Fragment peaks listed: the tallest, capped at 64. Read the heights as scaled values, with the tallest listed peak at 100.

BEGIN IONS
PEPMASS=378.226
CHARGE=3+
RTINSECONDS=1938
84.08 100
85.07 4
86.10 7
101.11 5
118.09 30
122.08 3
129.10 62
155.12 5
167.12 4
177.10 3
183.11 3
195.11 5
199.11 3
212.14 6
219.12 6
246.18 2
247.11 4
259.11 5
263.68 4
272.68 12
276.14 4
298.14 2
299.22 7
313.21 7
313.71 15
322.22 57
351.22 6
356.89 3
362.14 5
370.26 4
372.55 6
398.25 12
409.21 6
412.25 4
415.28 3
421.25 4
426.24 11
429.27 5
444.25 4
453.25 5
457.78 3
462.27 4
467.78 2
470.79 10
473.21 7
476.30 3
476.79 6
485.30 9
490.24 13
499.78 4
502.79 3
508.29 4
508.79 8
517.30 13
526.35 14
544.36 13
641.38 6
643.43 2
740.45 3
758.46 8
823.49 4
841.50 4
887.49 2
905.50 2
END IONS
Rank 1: KM[+15.9949]VDLRGAKV
ID confidence: 99%
Modifications: oxidation on M2 | Explained intensity: 57% | Bond coverage: 6 of 9 | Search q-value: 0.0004 | Source protein: Dachshund homolog 1 (DACH1, Q9UI36) | Protein's organism: Homo sapiens
Fragment matches:
  84.08 immonium K-17
  86.10 immonium L/I
  101.11 a1
  118.09 y1
  212.14 b2-64
  246.18 y2
  259.11 b2-17
  276.14 b2
  313.71 y6-17^2+
  322.22 y6^2+
  356.89 parent-64^3+
  362.14 M[+15.9949]VD internal
  372.55 parent-17^3+
  398.25 LRGA internal
  426.24 b4-64
  429.27 y8^2+
  444.25 b8^2+
  470.79 y9-64^2+
  473.21 b4-17
  490.24 b4
  499.78 b9-17^2+
  502.79 y9^2+
  508.29 b9^2+
  643.43 y6
  740.45 y7-18
  758.46 y7
  823.49 b8-64
  887.49 b8

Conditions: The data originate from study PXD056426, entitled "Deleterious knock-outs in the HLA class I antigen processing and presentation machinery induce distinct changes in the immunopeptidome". The material is from Homo sapiens. These peptides were analyzed without prior protease digestion. These are HCD spectra acquired on Q Exactive HF.